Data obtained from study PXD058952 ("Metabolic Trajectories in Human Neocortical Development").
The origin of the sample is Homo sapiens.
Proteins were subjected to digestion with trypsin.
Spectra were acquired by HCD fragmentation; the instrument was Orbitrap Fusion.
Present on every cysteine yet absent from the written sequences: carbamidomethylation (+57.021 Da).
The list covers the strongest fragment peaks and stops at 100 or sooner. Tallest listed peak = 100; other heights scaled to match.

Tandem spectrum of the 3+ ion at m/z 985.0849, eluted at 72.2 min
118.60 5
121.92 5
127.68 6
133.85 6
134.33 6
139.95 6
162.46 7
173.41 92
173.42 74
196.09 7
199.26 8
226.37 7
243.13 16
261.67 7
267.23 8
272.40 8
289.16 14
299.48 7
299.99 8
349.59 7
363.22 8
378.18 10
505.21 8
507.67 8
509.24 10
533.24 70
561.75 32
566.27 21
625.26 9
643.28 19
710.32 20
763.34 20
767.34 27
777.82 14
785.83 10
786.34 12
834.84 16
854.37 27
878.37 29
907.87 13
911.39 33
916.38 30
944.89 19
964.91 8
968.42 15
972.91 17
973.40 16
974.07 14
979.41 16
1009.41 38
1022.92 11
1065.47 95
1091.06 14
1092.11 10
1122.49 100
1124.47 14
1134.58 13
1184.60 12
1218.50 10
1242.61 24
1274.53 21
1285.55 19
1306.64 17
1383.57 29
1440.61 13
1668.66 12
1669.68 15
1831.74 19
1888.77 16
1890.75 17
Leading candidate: SGNFGGSRN[Deamidated]MGGPYGGGNYGPGGSGGSGGYGGR
Match probability: 95%
Modifications: deamidation on N9
Monoisotopic mass: 2952.2230 Da
Precursor mass error: +3.3 ppm
Backbone bonds with an ion: 18 of 32
Measured neutral mass: 2952.233 Da
Order taken from the database: S1-F4, G5-R8, G11-Y14, G26-S27, G29-Y30, G31-R33
Ion assignments: 1122.49 (y14), 1065.47 (y13), 533.24 (y13 2+), 1009.41 (b10), 911.39 (y11), 561.75 (y14 2+), 916.38 (b19 2+), 878.37 (b9), 1383.57 (b14), 767.34 (y9), 854.37 (y10), 566.27 (y6), 1274.53 (y29 2+), 763.34 (b8), 710.32 (y8), 944.89 (b20 2+), 1285.55 (y15), 643.28 (y15 2+), 1831.74 (b19), 972.91 (y23 2+), 834.84 (b18 2+), 1888.77 (b20), 979.41 (p-NH3 3+), 1669.68 (b18 isotope), 968.42 (y12), 777.82 (b17 2+), 289.16 (y3), 907.87 (b19-NH3 2+), 1440.61 (b15), 786.34 (y19 2+ isotope), 1668.66 (b18), 785.83 (y19 2+), 509.24 (y5), 505.21 (b10 2+)